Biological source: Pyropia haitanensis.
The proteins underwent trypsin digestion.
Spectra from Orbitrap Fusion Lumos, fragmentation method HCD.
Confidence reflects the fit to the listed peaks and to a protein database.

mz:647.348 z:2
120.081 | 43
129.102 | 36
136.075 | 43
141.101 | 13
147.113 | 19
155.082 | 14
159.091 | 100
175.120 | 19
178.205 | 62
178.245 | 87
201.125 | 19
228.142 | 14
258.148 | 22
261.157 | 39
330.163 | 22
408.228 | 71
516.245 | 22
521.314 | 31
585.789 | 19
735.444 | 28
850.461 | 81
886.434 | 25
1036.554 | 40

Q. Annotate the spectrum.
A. y1 +K at 147.11 | y2 +N at 261.16 | y3 +F at 408.23 | y4 +I at 521.31 | y6 +TL at 735.44 | y7 +D at 850.46 | y8 +W at 1036.55 | b3 +SGL at 258.15 | y1-H2O at 129.10 | internal LWDT at 516.25 | imm(F) at 120.08 | imm(W) at 159.09

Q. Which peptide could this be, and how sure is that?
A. SGLWDTLIFNK (confidence 0.99)